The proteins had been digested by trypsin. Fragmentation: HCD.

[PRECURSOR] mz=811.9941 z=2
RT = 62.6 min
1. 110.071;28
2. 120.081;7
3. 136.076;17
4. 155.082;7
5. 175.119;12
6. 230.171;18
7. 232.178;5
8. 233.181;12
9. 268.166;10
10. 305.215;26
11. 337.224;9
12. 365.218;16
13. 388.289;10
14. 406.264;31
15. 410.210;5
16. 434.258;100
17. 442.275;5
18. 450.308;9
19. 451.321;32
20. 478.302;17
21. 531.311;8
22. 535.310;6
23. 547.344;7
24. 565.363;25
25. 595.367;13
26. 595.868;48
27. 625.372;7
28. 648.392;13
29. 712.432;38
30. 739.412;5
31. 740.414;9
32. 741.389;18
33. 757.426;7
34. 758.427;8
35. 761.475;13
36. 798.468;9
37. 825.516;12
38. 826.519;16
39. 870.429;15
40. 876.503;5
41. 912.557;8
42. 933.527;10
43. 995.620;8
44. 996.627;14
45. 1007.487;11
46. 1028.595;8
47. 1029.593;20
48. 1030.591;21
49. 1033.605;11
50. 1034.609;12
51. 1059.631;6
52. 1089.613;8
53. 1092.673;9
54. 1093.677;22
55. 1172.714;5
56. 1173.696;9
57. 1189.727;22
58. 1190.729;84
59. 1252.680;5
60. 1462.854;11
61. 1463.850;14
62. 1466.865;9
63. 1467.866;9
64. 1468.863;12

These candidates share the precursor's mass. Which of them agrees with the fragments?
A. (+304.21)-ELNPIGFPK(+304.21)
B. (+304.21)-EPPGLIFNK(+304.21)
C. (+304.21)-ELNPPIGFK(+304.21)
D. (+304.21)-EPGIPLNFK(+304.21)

(B)
Matching the b and y ions to the spectrum gives 6 for A, 11 for B, 6 for C and 9 for D.

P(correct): 99%
Peak annotations:
451.321  y1
565.363  y2
712.432  y3
825.516  y4
995.620  y6
1092.673  y7
1189.727  y8
595.367  y8(2+)
434.258  b1
531.311  b2
798.468  b5
406.264  a1
268.166  int. PGL
365.218  int. PPGL
478.302  int. PPGLI
625.372  int. PPGLIF
120.081  imm(F)
305.215  cleaved tag